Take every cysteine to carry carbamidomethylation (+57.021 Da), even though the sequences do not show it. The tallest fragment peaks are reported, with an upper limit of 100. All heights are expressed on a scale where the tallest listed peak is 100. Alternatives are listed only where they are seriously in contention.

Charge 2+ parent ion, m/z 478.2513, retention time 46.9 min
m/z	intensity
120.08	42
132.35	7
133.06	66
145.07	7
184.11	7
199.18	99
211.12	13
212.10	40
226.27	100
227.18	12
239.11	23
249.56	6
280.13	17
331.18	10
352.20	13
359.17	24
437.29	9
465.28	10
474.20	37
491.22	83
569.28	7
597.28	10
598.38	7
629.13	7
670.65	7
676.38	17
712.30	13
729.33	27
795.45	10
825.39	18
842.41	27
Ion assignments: 199.18: a2+; 211.12: internal-HT-CO; 227.18: b2+; 239.11: internal-HT; 352.20: internal-LHT; 359.17: y3-NH3+; 437.29: a4+; 465.28: b4+; 474.20: y4-NH3+; 491.22: y4+; 712.30: y6-NH3+; 729.33: y6+; 825.39: y7-NH3+; 842.41: y7+
Putative peptide: LLHTDNSR (prob. 0.90)
Modifications: none
Formula: C39H66N14O14
Calculated mass: 954.4883 Da
Mass error: -0.3 ppm
Backbone bonds with an ion: 3 of 7
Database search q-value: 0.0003
From protein: Protein kinase domain-containing protein (CHLRE_02g103900v5, A0A2K3E2G6)
Stretches of unproven order: H3-T4, D5-R8

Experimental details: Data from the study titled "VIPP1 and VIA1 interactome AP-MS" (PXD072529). Species in the dataset: Synechocystis sp. PCC 6803 and Chlamydomonas reinhardtii. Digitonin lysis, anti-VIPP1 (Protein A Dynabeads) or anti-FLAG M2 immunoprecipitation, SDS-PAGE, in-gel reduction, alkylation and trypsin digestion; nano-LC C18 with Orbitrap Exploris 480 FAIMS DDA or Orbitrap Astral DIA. Conditions of this sample: extract: co-immunoprecipitation eluate, in-gel trypsin digest. The peptides result from digestion with trypsin. The experiment used HCD for fragmentation.